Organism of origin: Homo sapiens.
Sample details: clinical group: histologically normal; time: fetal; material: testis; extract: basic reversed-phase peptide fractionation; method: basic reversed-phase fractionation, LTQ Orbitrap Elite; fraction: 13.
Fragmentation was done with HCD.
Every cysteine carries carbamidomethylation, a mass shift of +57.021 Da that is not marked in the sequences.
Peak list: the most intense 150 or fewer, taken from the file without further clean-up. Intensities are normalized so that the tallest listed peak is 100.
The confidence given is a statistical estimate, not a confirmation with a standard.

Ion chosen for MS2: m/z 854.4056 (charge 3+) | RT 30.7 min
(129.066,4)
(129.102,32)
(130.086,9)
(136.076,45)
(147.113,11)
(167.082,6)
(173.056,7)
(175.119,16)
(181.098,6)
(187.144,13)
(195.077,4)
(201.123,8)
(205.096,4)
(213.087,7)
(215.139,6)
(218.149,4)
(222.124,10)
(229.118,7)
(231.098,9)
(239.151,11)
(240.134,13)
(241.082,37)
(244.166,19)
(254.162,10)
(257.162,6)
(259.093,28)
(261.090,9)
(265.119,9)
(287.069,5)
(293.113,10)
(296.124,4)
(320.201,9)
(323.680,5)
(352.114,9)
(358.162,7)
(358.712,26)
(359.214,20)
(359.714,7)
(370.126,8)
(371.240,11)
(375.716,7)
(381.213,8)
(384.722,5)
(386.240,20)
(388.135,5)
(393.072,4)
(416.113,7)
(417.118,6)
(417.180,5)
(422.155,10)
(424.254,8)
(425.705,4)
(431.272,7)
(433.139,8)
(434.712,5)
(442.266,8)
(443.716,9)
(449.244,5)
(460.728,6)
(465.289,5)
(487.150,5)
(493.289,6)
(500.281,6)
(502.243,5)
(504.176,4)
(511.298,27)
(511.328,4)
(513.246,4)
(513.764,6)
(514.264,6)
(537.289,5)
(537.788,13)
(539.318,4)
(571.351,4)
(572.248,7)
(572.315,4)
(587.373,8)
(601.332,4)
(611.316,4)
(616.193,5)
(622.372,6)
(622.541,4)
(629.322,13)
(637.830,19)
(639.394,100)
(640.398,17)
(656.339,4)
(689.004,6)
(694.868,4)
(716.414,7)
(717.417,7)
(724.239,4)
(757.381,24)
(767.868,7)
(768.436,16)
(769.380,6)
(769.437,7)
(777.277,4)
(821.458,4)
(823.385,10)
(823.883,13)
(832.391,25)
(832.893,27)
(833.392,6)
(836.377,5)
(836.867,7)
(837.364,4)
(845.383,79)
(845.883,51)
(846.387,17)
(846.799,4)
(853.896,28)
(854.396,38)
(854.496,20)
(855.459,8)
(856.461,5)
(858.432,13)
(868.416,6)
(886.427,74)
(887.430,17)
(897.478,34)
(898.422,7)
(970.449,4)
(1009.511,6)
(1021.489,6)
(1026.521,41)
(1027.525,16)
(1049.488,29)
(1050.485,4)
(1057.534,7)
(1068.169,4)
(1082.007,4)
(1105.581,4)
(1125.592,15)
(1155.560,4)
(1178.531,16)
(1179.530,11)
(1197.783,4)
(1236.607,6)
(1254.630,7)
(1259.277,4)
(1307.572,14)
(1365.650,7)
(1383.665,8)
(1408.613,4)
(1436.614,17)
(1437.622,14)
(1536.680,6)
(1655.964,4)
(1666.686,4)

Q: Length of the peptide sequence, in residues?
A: Number of residues: 21.

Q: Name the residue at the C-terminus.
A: It is lysine (K).

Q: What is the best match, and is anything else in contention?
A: TIREEQEYEEEVEEEPRPAAK - 99%

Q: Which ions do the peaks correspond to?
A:
y_1 +K: 147.113
y_2 +A: 218.149
y_4 +PA: 386.240
y_6 +PR: 639.394
y_6(2+): 320.201
y_7 +E: 768.436
y_7(2+): 384.722
y_8 +E: 897.478
y_8(2+): 449.244
y_9 +E: 1026.521
y_9(2+): 513.764
y_10 +V: 1125.592
y_11 +E: 1254.630
y_12 +E: 1383.665
b_2 +TI: 215.139
b_3 +R: 371.240
b_4 +E: 500.281
b_5 +E: 629.322
b_6 +Q: 757.381
b_7 +E: 886.427
b_7(2+): 443.716
b_8 +Y: 1049.488
b_9 +E: 1178.531
b_10 +E: 1307.572
b_11 +E: 1436.614
y_1-H2O: 129.102
y_1-NH3: 130.086
y_2-NH3: 201.123
y_6-NH3: 622.372
y_7-H2O(2+): 375.716
b_5-H2O: 611.316
b_7-H2O: 868.416
b_7-H2O(2+): 434.712
a_2: 187.144
a_5: 601.332
a_7: 858.432
a_8: 1021.489
a_11: 1408.613
int EV: 229.118
int EE-CO: 231.098
int PAA: 240.134
int EE-H2O: 241.082
int PR: 254.162
int EE: 259.093
int EY-CO: 265.119
int EY: 293.113
int EEV: 358.162
int EEE-H2O: 370.126
int EEE: 388.135
int EYE: 422.155
int PRPAA: 493.289
Y immonium: 136.076
y_9(2+) iso1: 514.264
y_6 iso1: 640.398
y_7 iso1: 769.437
b_7 iso1: 887.430
y_9 iso1: 1027.525
b_8 iso1: 1050.485
b_9 iso1: 1179.530
b_11 iso1: 1437.622

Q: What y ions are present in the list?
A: y1, y2, y4, y6, y7, y8, y9, y10, y11 and y12.